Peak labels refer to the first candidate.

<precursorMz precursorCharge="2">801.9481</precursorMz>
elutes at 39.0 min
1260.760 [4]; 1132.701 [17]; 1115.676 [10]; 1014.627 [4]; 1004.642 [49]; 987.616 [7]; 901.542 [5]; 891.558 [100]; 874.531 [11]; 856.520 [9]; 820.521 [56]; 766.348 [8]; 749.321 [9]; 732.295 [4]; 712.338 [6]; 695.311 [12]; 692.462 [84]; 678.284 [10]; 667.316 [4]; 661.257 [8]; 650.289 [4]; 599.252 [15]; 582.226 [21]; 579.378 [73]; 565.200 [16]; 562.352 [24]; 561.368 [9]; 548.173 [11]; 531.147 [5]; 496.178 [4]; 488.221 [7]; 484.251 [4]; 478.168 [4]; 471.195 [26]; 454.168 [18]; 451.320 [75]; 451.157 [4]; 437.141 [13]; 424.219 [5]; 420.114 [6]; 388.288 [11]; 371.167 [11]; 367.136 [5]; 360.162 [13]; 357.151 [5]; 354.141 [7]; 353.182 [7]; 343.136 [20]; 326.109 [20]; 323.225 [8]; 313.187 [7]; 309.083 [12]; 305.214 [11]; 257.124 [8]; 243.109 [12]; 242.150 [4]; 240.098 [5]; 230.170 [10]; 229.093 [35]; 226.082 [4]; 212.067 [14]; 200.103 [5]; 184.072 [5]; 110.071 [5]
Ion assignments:
| m/z | ion |
|---|---|
| 451.320 | y1 +K(+304.21) |
| 579.378 | y2 +Q |
| 692.462 | y3 +L |
| 820.521 | y4 +Q |
| 891.558 | y5 +A |
| 1004.642 | y6 +L |
| 1132.701 | y7 +Q |
| 1260.760 | y8 +Q |
| 229.093 | b2 +NN |
| 343.136 | b3 +N |
| 471.195 | b4 +Q |
| 599.252 | b5 +Q |
| 712.338 | b6 +L |
| 561.368 | y2-H2O |
| 562.352 | y2-NH3 |
| 874.531 | y5-NH3 |
| 987.616 | y6-NH3 |
| 1115.676 | y7-NH3 |
| 212.067 | b2-NH3 |
| 326.109 | b3-NH3 |
| 454.168 | b4-NH3 |
| 582.226 | b5-NH3 |
| 695.311 | b6-NH3 |
| 766.348 | b7-NH3 |
| 200.103 | AQ internal |
| 242.150 | QL internal |
| 243.109 | NQ internal |
| 257.124 | QQ internal |
| 313.187 | QLA internal |
| 357.151 | NNQ internal |
| 371.167 | NQQ internal |
| 484.251 | NQQL internal |
| 305.214 | cleaved tag |
Peptide matches: {"NNNQQLAQLQK(+304.21)": "confident, 99%"}
PTMs: a TMTpro tag on K11; Formula: C61[13C]7H116N20[15N]2O22; Monoisotopic mass: 1601.8810 Da; Cleavages seen: 9 of 10; From protein: Nck-associated protein 1 (Nckap1, P55161); Residues: 71-81; Measured neutral mass: 1601.882 Da

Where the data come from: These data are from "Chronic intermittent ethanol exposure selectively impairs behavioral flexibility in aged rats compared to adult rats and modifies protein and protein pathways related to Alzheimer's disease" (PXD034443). Taxon: Rattus norvegicus. Young adult (8 weeks) and aged (70 weeks) rats received ethanol or water by gavage every other day ten times, then were tested for spatial memory and behavioral flexibility. Hippocampal proteomes and phosphoproteomes were compared between ethanol- and water-treated rats within each age group using TMTpro multiplexing, with one plex per age group fractionated into many runs. Sample conditions: material: hippocampus; time: young adult (8 weeks old at start); tmt mix: ethanol gavage and water gavage rats; fraction: 19. The protein sample was treated with trypsin for digestion. Instrument of acquisition: Q Exactive HF.